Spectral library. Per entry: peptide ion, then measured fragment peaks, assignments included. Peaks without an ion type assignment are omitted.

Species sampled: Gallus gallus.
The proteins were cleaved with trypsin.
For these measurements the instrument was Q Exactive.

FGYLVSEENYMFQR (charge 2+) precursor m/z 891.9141
[102.055] 18 (immonium E)
[120.081] 35 (immonium F)
[136.076] 100 (immonium Y)
[175.119] 39 (y(1))
[205.097] 11 (b(2))
[334.177] 12 (internal GYL)
[368.160] 51 (b(3))
[450.246] 11 (y(3))
[453.249] 13 (a(4))
[481.246] 12 (b(4))
[581.291] 13 (y(4))
[987.425] 16 (y(7))
[1116.472] 16 (y(8))
[1203.509] 98 (y(9))
[1302.578] 57 (y(10))
Confidence: very strong

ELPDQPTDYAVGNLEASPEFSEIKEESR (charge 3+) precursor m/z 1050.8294
[101.071] 11 (immonium Q)
[120.081] 5 (immonium F)
[136.076] 13 (immonium Y)
[175.119] 18 (y(1))
[213.087] 26 (internal PD)
[215.138] 29 (a(2))
[243.132] 10 (b(2))
[262.146] 13 (y(2))
[341.148] 63 (internal PDQ)
[449.203] 6 (internal DYAV)
[477.198] 5 (internal PTDY)
[520.242] 10 (y(4))
[562.784] 5 (y(9)^2)
[563.281] 7 (y(9)^2+i)
[583.274] 7 (b(5))
[648.326] 14 (y(5))
[654.275] 13 (internal PDQPTD)
[675.833] 30 (y(11)^2)
[719.348] 16 (y(12)^2)
[819.383] 11 (y(14)^2)
[961.465] 29 (y(17)^2)
[970.119] 27 (y(26)^3)
[977.493] 14 (y(8))
[1010.986] 17 (y(18)^2)
[1046.511] 18 (y(19)^2)
[1124.544] 17 (y(9))
[1128.047] 22 (y(20)^2)
[1276.102] 16 (y(23)-17^2)
[1284.610] 100 (y(23)^2)
[1350.653] 62 (y(11))
[1508.721] 23 (y(13))
[1637.783] 21 (y(14))
Confidence: very strong

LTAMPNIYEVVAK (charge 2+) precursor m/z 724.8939
[102.054] 4 (immonium E)
[104.053] 11 (immonium M)
[136.075] 20 (immonium Y)
[143.116] 5 (internal VA-28)
[147.112] 12 (y(1))
[171.112] 10 (internal VA)
[197.129] 61 (b(2)-18)
[212.104] 20 (internal PN)
[215.136] 20 (b(2))
[218.150] 9 (y(2))
[228.134] 9 (internal NI)
[268.166] 100 (b(3)-18)
[286.174] 27 (b(3))
[317.217] 6 (y(3))
[325.187] 20 (internal PNI)
[392.181] 4 (internal YEV)
[416.284] 8 (y(4))
[488.248] 6 (internal PNIY)
[516.791] 23 (y(9)^2)
[545.331] 7 (y(5))
[617.292] 22 (internal PNIYE)
[708.394] 15 (y(6))
[716.364] 26 (internal PNIYEV)
[821.481] 8 (y(7))
[935.515] 10 (y(8))
[1032.572] 73 (y(9))
[1163.599] 7 (y(10))
[1234.650] 12 (y(11))
Confidence: very strong

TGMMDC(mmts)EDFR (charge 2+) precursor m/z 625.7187
[102.055] 10 (immonium E)
[104.053] 100 (immonium M)
[120.081] 9 (immonium F)
[131.082] 12 (a(2))
[159.079] 28 (b(2))
[175.119] 15 (y(1))
[290.119] 21 (b(3))
[322.186] 75 (y(2))
[378.116] 14 (internal MMD)
[566.261] 5 (y(4))
[715.254] 33 (y(5))
[830.280] 55 (y(6))
[961.321] 61 (y(7))
[1092.364] 11 (y(8))
Confidence: very strong